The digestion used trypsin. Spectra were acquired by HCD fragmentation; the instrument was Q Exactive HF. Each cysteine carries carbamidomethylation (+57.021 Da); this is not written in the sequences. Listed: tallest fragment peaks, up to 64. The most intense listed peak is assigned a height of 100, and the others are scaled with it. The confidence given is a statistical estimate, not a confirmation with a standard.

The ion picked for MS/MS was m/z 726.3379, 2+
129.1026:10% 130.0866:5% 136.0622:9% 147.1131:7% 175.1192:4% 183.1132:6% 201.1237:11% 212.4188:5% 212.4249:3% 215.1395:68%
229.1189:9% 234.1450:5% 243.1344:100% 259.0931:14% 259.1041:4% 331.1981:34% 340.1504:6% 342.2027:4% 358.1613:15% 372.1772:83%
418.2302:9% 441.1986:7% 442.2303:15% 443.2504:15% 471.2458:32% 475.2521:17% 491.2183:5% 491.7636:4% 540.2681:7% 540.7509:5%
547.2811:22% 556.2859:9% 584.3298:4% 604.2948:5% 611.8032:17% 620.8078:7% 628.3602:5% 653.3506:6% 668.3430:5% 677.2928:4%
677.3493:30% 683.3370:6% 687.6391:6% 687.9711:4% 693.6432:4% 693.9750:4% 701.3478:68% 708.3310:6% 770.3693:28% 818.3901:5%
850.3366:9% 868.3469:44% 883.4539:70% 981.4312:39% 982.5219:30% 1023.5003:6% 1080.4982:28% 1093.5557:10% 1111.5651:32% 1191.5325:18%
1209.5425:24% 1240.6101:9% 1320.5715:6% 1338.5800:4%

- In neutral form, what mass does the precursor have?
  A neutral mass of 1450.661 Da follows from (m/z − 1.00728) × 2.

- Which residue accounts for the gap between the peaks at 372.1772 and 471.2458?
  The spacing of 99.0686 matches valine (V), whose residue mass is 99.0684.

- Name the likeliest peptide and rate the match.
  {"IEEVLS(ph)PEGSPSK": "confident"}

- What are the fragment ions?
  b2 (243.1344) | b3 (372.1772) | y9-H3PO4 (883.4539) | y7 (701.3478) | a2 (215.1395) | y8 (868.3469) | y9 (981.4312) | y3 (331.1981) | b4 (471.2458) | y11-H3PO4 (1111.5651) | y10-H3PO4 (982.5219) | precursor-H3PO4^2+ (677.3493) | y8-H3PO4 (770.3693) | y10 (1080.4982) | y11 (1209.5425) | y11-H2O (1191.5325) | y5 (475.2521) | int(EEV) (358.1613) | a4 (443.2504) | y9-H3PO4^2+ (442.2303) | int(EE) (259.0931) | int(EV-CO) (201.1237) | y1-H2O (129.1026) | y11-H3PO4^2+ (556.2859) | y8-H2O (850.3366) | y4 (418.2302) | y12-H3PO4 (1240.6101) | int(EV) (229.1189) | y12-H3PO4^2+ (620.8078) | y1 (147.1131) | b6-H3PO4 (653.3506) | y12-H2O (1320.5715) | b10-H3PO4 (1023.5003) | y7-H2O (683.3370) | int(EEV-H2O) (340.1504) | y2 (234.1450) | y9^2+ (491.2183) | y1-NH3 (130.0866) | y6 (604.2948) | y10^2+ (540.7509) | b5 (584.3298) | y10-H3PO4^2+ (491.7636) | y12 (1338.5800) | int(EVL) (342.2027)

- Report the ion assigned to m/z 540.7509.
  What appears at m/z 540.7509 is y10^2+, namely the last 10 residues (VLSPEGSPSK), charge 2+.

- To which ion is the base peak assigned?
  That's b2 at m/z 243.1344, in other words the first 2 residues (IE), charge 1+.